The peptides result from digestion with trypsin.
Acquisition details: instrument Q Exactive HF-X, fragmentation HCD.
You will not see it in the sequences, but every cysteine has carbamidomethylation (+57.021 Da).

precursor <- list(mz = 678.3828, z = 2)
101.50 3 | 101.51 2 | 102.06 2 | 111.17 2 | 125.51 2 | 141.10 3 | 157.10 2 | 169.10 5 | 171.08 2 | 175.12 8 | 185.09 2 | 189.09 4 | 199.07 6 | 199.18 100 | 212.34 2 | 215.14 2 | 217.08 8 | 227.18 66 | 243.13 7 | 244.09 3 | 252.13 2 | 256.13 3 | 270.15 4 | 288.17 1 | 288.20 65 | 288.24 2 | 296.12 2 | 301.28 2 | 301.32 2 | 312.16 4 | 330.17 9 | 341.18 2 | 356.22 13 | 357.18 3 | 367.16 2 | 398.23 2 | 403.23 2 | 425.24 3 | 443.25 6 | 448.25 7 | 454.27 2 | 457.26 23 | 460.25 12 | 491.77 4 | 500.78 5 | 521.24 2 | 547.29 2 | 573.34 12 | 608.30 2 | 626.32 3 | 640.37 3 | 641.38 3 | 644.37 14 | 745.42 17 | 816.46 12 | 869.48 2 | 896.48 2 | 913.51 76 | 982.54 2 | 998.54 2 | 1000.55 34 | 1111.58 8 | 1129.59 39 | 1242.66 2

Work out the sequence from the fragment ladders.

The precursor at m/z 678.3828 with charge 2+ has a neutral mass of 1354.751 Da.

From the C-terminus, the y series, with water plus one proton (19.018) as its origin:
y1 175.12: +156.10 = R
y2 288.20: +113.08 = L/I
y3 403.23: +115.03 = D
y4 460.25: +57.02 = G
y5 573.34: +113.09 = L/I
y6 644.37: +71.03 = A
y7 745.42: +101.05 = T
y8 816.46: +71.04 = A
y9 913.51: +97.05 = P
y10 1000.55: +87.04 = S
y11 1129.59: +129.04 = E
y12 1242.66: +113.07 = L/I
Mass difference, last y ion to MH+: 113.10 = L/I

b ions, from the N-terminus, starting at a proton (1.007):
b2 227.18: +226.17 = a gap consistent with L/I + L/I
b3 356.22: +129.04 = E
b4 443.25: +87.03 = S

The sequence assigned to this spectrum is LLESPATALGDIR, and its computed mass is 1354.746 Da. Caveat: nothing in these steps tells L from I.

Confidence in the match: high, 99%
Explained peaks: 102.06: Imm-E, 141.10: int(PA-28), 157.10: int(SP-28), 169.10: int(PA), 175.12: y1, 185.09: int(SP), 189.09: int(ES-28), 199.07: int(ES-18), 199.18: a2, 215.14: int(LE-28), 217.08: int(ES), 227.18: b2, 243.13: int(LE), 252.13: int(PAT-18), 256.13: int(SPA), 270.15: int(PAT), 288.20: y2, 312.16: int(LES-18), 330.17: int(LES), 341.18: int(PATA), 356.22: b3, 357.18: int(SPAT), 403.23: y3, 425.24: b4-18, 443.25: b4, 448.25: y9-18^2, 454.27: int(PATAL), 457.26: y9^2, 460.25: y4, 491.77: y10-18^2, 500.78: y10^2, 573.34: y5, 644.37: y6, 745.42: y7, 816.46: y8, 896.48: y9-17, 913.51: y9, 982.54: y10-18, 1000.55: y10, 1111.58: y11-18, 1129.59: y11, 1242.66: y12